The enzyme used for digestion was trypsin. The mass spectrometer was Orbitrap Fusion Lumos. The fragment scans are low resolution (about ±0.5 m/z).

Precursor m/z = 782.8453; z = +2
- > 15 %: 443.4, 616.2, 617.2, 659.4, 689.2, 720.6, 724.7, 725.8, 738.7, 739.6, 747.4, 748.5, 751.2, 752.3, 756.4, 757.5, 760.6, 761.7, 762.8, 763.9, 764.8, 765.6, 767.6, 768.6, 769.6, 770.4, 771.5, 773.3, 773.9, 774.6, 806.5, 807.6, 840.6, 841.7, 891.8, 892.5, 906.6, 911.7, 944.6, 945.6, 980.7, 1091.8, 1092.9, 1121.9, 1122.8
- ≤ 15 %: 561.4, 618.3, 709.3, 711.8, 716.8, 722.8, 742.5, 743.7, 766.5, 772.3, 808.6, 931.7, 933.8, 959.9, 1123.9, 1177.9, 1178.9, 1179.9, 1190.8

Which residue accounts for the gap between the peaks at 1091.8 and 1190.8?
A gap of 99.0 fits valine (V), residue mass 99.1.

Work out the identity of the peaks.
659.4 (y5+) | 689.2 (y12++) | 773.9 (precursor-H2O++) | 906.6 (b9+) | 944.6 (y8+) | 945.6 (y8+ M+1) | 1091.8 (y9+) | 1092.9 (y9+ M+1) | 1190.8 (y10+)

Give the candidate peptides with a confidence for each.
{"STGEVM[Oxidation]GIDYSFDK": "almost certain, 99%"}

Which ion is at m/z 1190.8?
m/z 1190.8 corresponds to y10+, i.e. the last 10 residues (VMGIDYSFDK), charge 1+.